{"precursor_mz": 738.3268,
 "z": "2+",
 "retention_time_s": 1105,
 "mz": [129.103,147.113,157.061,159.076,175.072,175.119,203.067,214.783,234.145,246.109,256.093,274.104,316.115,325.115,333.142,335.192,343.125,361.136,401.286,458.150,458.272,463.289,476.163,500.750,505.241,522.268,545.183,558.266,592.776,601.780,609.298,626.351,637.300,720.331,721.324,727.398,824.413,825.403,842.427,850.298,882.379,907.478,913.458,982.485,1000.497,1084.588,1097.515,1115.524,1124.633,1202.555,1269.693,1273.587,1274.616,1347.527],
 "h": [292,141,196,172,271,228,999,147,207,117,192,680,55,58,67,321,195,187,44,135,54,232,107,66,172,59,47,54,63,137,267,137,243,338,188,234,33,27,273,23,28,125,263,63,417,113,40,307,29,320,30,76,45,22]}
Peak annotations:
y1	147.113
y2	234.145
y3	335.192
y4	463.289
y5	626.351
y6	727.398
y7	842.427
y8	913.458
y9	1000.497
y9^2	500.750
y10	1115.524
y10^2	558.266
y11	1202.555
y11^2	601.780
y12	1273.587
y12^2	637.300
b2	203.067
b3	274.104
b4	361.136
b5	476.163
y1-18	129.103
y7-18	824.413
y7-17	825.403
y9-18	982.485
y10-18	1097.515
y11-18^2	592.776
b3-18	256.093
b4-18	343.125
b5-18	458.150
b6-18	545.183
a2	175.072
a3	246.109
a4	333.142
int(AS)	159.076
Proposed sequence: SDASDSADTYKTSK 0.99
Chemical formula: C59H94N16O28 | Monoisotopic mass: 1474.6423 Da | Precursor error: -2.2 ppm | Matched intensity: 76% | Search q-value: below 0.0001 | Protein: Chromatin remodeling regulator CECR2 (Cecr2, E9Q2Z1) | Neutral mass: 1474.639 Da | Order not fixed by the main ion series: S1-D2

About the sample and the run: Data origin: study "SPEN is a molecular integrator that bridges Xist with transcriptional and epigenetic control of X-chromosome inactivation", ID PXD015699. The analysed material came from Mus musculus. Conditions of this sample: material: nuclear extract; extract: GFP-trap immunoprecipitate. Cleaved with trypsin. The instrument in this experiment was Q Exactive HF-X; ions were fragmented by HCD.